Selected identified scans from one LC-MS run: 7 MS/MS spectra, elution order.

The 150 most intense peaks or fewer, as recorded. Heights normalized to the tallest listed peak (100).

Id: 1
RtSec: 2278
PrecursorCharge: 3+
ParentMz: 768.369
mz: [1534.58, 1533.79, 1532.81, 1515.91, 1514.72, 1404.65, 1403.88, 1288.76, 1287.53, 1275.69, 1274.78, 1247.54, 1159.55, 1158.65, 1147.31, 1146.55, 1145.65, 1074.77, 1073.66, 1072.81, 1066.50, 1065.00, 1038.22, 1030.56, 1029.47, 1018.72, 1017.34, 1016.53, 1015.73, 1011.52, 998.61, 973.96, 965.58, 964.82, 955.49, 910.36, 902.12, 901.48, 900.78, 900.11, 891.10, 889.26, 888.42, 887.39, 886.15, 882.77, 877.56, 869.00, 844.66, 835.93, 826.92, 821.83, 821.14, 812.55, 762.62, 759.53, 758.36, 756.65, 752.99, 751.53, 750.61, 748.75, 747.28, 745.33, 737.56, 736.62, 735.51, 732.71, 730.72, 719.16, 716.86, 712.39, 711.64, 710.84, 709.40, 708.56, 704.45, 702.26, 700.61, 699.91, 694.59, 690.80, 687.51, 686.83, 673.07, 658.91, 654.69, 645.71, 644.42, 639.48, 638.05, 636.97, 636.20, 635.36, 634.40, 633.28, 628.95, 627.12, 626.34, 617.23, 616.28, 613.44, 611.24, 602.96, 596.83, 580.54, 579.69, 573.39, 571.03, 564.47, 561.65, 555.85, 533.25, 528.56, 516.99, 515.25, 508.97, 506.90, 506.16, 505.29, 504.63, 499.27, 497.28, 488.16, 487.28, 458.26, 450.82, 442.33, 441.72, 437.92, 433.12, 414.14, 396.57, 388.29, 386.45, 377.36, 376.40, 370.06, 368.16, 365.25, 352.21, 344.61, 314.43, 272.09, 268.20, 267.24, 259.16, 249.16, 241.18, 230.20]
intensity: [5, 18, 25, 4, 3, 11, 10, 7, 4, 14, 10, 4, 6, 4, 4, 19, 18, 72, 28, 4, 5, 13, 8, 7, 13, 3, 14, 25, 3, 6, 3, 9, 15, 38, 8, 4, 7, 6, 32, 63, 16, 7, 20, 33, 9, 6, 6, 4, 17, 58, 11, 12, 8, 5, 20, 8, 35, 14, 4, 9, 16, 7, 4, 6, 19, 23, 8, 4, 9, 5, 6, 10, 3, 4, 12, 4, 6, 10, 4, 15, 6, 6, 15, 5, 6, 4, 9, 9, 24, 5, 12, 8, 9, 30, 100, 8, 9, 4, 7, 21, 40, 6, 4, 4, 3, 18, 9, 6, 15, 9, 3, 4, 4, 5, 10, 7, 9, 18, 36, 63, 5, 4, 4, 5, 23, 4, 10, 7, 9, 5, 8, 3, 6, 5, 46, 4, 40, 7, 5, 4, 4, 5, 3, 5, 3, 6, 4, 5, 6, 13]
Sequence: K[+229.1629]EEAAEEEEEEHEEK[+229.1629]
How sure: 0.98
Calculated mass: 2302.0854 Da
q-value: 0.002
Neutral mass: 2302.085 Da
Assignments:
- y1, 376.40
- y1 M+1, 377.36
- y4^2, 386.45
- y5^2, 450.82
- b2, 487.28
- b2 M+1, 488.16
- y2, 505.29
- b7^2, 508.97
- b8-H2O^2, 564.47
- b8^2, 573.39
- y7^2, 579.69
- b3, 616.28
- b3 M+1, 617.23
- b9-H2O^2, 628.95
- y3, 634.40
- y3 M+1, 635.36
- b9^2, 638.05
- y8^2, 644.42
- b4, 687.51
- y9-H2O^2, 699.91
- b10^2, 702.26
- b5, 758.36
- b5 M+1, 759.53
- parent-H2O^3, 762.62
- y12^2, 844.66
- b6, 887.39
- b6 M+1, 888.42
- b13-H2O^2, 891.10
- b13^2, 900.11
- b14^2, 964.82
- y6-H2O, 1011.52
- b7, 1016.53
- b7 M+1, 1017.34
- y6, 1029.47
- y6 M+1, 1030.56
- b8, 1145.65
- y7, 1158.65
- y8, 1287.53
- b11, 1532.81
- b11 M+1, 1533.79

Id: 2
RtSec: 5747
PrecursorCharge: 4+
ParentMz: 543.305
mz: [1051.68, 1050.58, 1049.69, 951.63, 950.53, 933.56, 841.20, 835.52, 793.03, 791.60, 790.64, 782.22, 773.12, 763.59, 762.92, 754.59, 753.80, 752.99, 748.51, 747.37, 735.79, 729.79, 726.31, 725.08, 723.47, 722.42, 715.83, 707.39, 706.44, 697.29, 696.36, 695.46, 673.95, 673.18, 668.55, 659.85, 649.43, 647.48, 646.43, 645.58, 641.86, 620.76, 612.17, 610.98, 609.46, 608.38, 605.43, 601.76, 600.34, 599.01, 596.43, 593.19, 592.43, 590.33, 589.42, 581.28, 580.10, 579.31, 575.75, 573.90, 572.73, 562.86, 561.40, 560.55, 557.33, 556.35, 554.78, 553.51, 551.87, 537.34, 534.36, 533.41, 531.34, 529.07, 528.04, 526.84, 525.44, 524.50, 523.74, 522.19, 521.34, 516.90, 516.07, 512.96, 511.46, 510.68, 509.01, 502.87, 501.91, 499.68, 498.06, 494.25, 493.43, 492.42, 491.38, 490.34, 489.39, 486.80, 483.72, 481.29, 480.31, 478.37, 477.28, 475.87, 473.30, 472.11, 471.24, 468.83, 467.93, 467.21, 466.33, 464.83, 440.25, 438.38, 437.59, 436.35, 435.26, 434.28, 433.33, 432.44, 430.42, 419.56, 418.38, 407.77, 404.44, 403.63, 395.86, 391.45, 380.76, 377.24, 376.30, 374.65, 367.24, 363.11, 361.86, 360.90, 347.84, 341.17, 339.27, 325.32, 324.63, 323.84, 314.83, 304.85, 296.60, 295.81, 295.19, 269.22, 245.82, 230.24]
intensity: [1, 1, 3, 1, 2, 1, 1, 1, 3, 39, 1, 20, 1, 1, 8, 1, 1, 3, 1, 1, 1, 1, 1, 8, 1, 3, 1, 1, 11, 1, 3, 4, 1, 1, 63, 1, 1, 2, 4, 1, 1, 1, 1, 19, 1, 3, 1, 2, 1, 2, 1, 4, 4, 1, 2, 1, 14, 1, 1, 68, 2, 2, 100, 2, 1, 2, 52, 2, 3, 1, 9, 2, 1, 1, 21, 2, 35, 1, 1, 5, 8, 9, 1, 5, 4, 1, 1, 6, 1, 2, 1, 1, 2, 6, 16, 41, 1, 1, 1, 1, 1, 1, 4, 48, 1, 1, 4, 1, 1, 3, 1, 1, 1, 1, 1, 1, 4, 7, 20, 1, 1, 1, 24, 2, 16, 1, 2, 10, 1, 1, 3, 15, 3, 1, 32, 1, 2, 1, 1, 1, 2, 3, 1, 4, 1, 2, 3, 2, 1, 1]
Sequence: [+229.1629]-HIGANIDVPAGDIGVGGK[+229.1629] + a sodium ion in place of a proton (+21.982 Da) (site open)
How sure: 0.90
Neutral mass: 2169.191 Da
Assignments:
- b3^2, 269.22
- y4^2, 295.19
- b4^2, 304.85
- y5^2, 323.84
- b5^2, 361.86
- b1, 367.24
- y1, 376.30
- y1 M+1, 377.24
- b6^2, 418.38
- y2, 433.33
- y2 M+1, 434.28
- b7^2, 475.87
- y8^2, 477.28
- y3, 490.34
- y3 M+1, 491.38
- y9^2, 512.96
- b8^2, 525.44
- y10^2, 561.40
- b9^2, 573.90
- b4, 608.38
- b4 M+1, 609.46
- y11^2, 610.98
- y5, 646.43
- y5 M+1, 647.48
- y12^2, 668.55
- b12^2, 706.44
- b5, 722.42
- b5 M+1, 723.47
- y13^2, 725.08
- b13^2, 762.92
- y14^2, 782.22
- b14^2, 791.60
- b8, 1049.69
- b8 M+1, 1050.58

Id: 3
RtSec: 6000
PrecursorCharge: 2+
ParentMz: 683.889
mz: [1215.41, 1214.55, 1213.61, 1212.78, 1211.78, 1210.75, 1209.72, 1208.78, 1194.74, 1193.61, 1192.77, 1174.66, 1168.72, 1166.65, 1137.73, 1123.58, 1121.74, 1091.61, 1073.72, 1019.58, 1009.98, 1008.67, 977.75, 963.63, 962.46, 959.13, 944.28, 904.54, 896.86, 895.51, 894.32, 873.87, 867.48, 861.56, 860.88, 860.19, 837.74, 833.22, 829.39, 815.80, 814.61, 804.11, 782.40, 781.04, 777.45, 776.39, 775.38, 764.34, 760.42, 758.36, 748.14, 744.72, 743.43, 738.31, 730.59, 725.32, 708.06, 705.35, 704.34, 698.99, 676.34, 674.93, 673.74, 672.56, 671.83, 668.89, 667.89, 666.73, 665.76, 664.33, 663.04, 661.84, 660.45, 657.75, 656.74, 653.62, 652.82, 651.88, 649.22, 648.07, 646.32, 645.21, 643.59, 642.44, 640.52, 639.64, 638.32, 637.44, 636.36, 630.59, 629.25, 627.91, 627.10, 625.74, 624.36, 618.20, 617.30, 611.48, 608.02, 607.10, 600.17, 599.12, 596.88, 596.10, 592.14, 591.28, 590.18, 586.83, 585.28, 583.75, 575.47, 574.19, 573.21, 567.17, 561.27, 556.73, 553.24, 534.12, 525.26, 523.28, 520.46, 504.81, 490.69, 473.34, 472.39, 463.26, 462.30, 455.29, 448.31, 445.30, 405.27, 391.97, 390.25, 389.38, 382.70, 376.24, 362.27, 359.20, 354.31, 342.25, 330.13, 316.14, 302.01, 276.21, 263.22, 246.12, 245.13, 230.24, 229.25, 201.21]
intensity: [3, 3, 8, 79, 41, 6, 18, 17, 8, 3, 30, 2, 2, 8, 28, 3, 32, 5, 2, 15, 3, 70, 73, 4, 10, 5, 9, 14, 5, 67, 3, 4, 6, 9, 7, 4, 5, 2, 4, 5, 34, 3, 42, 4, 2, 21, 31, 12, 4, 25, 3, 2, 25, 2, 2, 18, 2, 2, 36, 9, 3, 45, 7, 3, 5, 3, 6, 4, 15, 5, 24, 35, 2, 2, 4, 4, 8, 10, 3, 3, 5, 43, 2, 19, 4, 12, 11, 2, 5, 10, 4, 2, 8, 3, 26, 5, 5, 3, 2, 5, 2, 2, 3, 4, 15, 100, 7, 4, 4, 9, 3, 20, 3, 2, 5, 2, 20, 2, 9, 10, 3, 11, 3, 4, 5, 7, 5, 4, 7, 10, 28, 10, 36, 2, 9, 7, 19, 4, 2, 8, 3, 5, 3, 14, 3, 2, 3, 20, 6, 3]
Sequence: [+229.1629]-C[+57.0215]YATGLLLAR
How sure: 0.99
Calculated mass: 1365.7641 Da
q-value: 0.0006
Neutral mass: 1365.763 Da
Assignments:
- y2-NH3, 229.25
- y3-NH3, 342.25
- a1, 362.27
- b1, 390.25
- y4, 472.39
- a2, 525.26
- b2, 553.24
- b3, 624.36
- y6, 642.44
- y6 M+1, 643.59
- parent-H2O^2, 674.93
- b4, 725.32
- y7, 743.43
- b5-H2O, 764.34
- b5, 782.40
- y8, 814.61
- y8 M+1, 815.80
- b6, 895.51
- y9, 977.75
- b7, 1008.67
- b8, 1121.74
- b9, 1192.77
- b9 M+1, 1193.61

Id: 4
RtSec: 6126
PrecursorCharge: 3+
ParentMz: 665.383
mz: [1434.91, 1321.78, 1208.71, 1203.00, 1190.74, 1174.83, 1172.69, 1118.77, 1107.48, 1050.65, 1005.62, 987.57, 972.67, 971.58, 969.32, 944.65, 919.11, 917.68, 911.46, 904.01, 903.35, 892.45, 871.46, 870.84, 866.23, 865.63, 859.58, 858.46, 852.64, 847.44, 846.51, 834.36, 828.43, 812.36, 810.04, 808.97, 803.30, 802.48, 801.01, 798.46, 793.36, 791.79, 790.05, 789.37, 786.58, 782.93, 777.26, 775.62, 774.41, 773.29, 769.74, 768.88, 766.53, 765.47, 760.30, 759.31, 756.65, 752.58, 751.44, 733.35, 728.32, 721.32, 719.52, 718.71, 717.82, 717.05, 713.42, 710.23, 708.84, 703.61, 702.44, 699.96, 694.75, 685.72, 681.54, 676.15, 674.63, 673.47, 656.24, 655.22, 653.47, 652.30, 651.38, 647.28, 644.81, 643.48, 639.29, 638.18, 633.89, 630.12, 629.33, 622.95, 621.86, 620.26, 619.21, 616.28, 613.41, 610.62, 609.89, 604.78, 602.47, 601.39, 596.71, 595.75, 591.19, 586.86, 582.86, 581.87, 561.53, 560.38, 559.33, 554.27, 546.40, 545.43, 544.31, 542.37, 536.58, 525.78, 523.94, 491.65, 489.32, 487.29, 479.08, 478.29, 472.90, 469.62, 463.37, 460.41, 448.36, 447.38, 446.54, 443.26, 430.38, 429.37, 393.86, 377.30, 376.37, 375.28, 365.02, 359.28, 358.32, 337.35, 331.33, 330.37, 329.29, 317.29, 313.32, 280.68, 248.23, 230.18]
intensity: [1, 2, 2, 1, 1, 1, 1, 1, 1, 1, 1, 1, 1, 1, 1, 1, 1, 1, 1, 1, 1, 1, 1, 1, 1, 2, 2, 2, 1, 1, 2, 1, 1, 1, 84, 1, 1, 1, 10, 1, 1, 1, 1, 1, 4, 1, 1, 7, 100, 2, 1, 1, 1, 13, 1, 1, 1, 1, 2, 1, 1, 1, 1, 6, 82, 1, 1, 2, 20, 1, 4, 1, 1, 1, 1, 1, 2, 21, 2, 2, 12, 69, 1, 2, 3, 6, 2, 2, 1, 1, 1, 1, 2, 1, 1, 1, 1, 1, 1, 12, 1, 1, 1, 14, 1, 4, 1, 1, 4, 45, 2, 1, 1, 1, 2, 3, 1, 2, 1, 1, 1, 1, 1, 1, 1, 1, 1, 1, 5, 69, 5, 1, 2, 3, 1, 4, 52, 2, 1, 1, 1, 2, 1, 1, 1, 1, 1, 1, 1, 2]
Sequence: [+229.1629]-SLGGGTGSGM[+15.9949]GTLLIAK[+229.1629]
How sure: 0.99
Calculated mass: 1993.1284 Da
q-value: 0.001
Neutral mass: 1993.127 Da
Assignments:
- y1, 376.37
- y1 M+1, 377.30
- y2-H2O, 429.37
- y2, 447.38
- y2 M+1, 448.36
- y3-H2O, 542.37
- b4, 544.31
- b4 M+1, 545.43
- y3, 560.38
- y3 M+1, 561.53
- b12-H2O^2, 595.75
- b12^2, 604.78
- b13-H2O^2, 652.30
- y4, 673.47
- y4 M+1, 674.63
- b6, 702.44
- b6 M+1, 703.61
- b14-H2O^2, 708.84
- b14^2, 717.82
- b15-H2O^2, 765.47
- b15^2, 774.41
- y5, 786.58
- b16-H2O^2, 801.01
- b16^2, 810.04
- b13, 1321.78

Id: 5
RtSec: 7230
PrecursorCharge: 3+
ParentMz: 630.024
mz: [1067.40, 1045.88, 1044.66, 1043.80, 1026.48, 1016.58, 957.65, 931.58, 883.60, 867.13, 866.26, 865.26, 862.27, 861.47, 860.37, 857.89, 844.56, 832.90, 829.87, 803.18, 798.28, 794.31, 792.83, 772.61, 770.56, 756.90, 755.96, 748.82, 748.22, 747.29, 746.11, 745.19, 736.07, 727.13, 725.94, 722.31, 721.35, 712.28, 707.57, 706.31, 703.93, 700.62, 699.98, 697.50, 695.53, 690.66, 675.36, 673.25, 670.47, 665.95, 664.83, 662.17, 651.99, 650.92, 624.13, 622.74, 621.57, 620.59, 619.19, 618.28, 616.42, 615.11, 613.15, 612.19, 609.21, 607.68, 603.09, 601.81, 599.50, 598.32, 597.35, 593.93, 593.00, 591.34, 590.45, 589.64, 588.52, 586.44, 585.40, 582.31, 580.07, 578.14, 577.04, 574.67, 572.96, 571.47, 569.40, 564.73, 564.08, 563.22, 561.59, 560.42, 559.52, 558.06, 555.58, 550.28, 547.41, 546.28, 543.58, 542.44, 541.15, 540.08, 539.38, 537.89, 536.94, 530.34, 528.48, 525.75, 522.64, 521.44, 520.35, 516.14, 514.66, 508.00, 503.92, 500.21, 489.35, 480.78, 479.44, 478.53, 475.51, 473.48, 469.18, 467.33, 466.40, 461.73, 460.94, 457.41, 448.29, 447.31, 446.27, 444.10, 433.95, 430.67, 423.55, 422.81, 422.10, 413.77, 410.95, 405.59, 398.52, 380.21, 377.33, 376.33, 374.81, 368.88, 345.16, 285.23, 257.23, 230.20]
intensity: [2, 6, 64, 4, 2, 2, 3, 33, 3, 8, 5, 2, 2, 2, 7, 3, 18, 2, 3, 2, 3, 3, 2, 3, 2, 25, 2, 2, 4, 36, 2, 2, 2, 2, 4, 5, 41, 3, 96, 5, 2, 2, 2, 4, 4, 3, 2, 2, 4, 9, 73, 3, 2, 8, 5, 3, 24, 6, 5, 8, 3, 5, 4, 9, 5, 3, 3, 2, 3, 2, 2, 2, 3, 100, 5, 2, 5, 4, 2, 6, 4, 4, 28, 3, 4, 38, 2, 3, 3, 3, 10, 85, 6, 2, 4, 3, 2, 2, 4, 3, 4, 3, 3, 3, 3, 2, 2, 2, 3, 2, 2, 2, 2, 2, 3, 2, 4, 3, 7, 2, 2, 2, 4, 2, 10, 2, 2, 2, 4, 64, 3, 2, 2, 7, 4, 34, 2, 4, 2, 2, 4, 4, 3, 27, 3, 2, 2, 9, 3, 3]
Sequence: [+229.1629]-DATN[+0.9840]DLALHFLAK[+229.1629]
How sure: 0.85
Calculated mass: 1887.0508 Da
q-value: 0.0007
Neutral mass: 1887.050 Da
Assignments:
- b1, 345.16
- y1, 376.33
- y1 M+1, 377.33
- y5^2, 422.81
- y2, 447.31
- y2 M+1, 448.29
- b7^2, 466.40
- y3, 560.42
- y3 M+1, 561.59
- y8^2, 571.47
- b9^2, 591.34
- b10^2, 664.83
- y4, 707.57
- b11^2, 721.35
- b5, 747.29
- b5 M+1, 748.22
- b12^2, 756.90
- y5, 844.56
- b6, 860.37
- b6 M+1, 861.47
- b7, 931.58
- y6, 957.65
- b8, 1044.66

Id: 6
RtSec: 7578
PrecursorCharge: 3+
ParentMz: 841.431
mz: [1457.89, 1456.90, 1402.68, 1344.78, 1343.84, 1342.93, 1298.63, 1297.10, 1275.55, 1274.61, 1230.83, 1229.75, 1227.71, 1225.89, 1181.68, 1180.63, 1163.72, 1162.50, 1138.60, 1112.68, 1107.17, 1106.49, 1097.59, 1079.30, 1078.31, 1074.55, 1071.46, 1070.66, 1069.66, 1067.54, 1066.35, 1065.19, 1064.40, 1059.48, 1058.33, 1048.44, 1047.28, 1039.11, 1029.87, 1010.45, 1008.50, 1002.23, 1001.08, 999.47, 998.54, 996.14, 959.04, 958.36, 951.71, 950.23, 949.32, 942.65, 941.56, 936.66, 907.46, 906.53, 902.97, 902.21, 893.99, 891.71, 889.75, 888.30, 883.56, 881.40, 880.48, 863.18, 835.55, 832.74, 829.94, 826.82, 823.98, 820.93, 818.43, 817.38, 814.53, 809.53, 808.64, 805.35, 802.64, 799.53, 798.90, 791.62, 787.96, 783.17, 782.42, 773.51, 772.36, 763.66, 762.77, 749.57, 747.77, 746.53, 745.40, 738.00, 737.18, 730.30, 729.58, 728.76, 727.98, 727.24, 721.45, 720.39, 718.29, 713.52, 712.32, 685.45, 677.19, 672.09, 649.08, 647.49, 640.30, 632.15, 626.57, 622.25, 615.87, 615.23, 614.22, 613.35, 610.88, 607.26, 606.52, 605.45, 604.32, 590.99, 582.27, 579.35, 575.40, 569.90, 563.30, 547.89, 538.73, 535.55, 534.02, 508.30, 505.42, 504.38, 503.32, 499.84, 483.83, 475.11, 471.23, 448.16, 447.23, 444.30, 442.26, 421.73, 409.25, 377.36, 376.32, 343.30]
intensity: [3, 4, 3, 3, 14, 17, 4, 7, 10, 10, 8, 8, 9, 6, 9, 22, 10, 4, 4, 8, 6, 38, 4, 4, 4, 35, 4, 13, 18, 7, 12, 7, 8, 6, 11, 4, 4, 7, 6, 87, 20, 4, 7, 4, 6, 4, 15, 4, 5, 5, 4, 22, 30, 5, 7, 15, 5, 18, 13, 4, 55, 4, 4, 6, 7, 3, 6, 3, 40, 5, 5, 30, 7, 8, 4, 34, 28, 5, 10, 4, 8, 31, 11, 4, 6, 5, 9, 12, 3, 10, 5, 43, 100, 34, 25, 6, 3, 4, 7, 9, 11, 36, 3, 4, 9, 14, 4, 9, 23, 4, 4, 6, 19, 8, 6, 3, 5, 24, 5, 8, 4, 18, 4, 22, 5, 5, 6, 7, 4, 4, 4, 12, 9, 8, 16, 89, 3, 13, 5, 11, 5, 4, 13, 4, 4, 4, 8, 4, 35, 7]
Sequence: [+229.1629]-ITMGLPVGAC[+57.0215]INC[+57.0215]ADN[+0.9840]TGAK[+229.1629]
How sure: 0.98
Calculated mass: 2521.2744 Da
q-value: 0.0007
Neutral mass: 2521.271 Da
Assignments:
- b1, 343.30
- y1, 376.32
- y1 M+1, 377.36
- b2, 444.30
- y2, 447.23
- y2 M+1, 448.16
- y3, 504.38
- y3 M+1, 505.42
- y8^2, 534.02
- b9^2, 535.55
- b3, 575.40
- y9^2, 590.99
- y4, 605.45
- b11^2, 672.09
- y5, 720.39
- y5 M+1, 721.45
- y11^2, 727.24
- b5, 745.40
- b5 M+1, 746.53
- y13^2, 791.62
- y15^2, 889.75
- b15^2, 902.21
- y7, 906.53
- y7 M+1, 907.46
- b7, 941.56
- b7 M+1, 942.65
- b8, 998.54
- b8 M+1, 999.47
- b17^2, 1010.45
- b9, 1069.66
- b9 M+1, 1070.66
- y9, 1180.63
- y9 M+1, 1181.68
- b10, 1229.75
- b11, 1342.93
- b11 M+1, 1343.84
- b12, 1456.90
- b12 M+1, 1457.89

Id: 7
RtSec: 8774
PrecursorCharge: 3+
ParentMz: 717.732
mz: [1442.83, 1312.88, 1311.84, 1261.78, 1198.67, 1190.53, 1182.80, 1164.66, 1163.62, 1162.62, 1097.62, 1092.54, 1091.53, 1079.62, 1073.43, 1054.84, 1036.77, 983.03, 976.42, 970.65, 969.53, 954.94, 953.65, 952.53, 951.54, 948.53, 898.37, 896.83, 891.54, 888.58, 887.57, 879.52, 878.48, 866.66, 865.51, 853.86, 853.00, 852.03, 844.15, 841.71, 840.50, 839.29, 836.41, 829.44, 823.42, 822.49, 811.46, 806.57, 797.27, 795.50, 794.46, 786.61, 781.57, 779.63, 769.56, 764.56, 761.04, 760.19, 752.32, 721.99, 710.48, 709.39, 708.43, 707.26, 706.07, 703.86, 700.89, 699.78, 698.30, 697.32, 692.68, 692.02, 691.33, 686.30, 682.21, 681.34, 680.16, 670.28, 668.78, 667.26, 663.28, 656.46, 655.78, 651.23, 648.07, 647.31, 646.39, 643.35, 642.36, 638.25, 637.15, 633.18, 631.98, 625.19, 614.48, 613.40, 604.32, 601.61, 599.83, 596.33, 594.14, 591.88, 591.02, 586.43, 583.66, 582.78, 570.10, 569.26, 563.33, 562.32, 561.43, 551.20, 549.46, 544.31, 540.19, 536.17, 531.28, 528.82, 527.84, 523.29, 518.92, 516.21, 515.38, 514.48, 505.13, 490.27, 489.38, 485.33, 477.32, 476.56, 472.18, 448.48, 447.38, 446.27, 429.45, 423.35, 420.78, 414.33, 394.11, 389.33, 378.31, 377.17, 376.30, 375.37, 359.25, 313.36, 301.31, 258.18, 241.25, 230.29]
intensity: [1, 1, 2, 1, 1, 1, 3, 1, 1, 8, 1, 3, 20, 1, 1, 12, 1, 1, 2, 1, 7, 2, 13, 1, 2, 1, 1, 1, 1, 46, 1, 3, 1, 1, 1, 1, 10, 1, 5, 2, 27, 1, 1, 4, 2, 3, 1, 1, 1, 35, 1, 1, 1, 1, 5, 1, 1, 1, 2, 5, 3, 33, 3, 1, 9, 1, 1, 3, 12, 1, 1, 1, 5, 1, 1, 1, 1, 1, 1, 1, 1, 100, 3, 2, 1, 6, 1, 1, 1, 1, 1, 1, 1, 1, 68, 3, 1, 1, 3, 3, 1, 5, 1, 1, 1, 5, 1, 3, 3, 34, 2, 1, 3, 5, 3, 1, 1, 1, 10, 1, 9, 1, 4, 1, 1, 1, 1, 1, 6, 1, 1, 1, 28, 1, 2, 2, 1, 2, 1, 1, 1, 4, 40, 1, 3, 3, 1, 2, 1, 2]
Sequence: [+229.1629]-ALTVPELTQQ[+0.9840]MFDAK[+229.1629]
How sure: 0.90
Calculated mass: 2150.1699 Da
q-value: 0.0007
Neutral mass: 2150.174 Da
Assignments:
- y1-NH3, 359.25
- y1, 376.30
- y1 M+1, 377.17
- y2, 447.38
- y2 M+1, 448.48
- b7^2, 477.32
- b3, 515.38
- b3 M+1, 516.21
- b8-H2O^2, 518.92
- b8^2, 527.84
- y3-H2O, 544.31
- y7^2, 549.46
- y3, 562.32
- y3 M+1, 563.33
- b9^2, 591.88
- y8^2, 599.83
- b4, 614.48
- y9^2 or b10^2, 656.46
- y4, 709.39
- y4 M+1, 710.48
- b11^2, 721.99
- y11^2, 769.56
- b12^2, 795.50
- y5 or b6, 840.50
- b13-H2O^2, 844.15
- b13^2, 853.00
- b14-H2O^2, 879.52
- b14^2, 888.58
- b7, 953.65
- y6, 969.53
- y6 M+1, 970.65
- b8, 1054.84
- b9, 1182.80

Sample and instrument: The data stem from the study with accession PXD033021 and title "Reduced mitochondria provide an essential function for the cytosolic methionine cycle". The biological source of the sample is Paratrimastix pyriformis. Conditions of this sample: material: cells; tmt channels: differential centrifugation subcellular fractions (LOPIT). Enzymatic digestion was performed using trypsin. Note that the data were acquired on Orbitrap Fusion with CID fragmentation. MS2 resolution: low (0.5 m/z tolerance).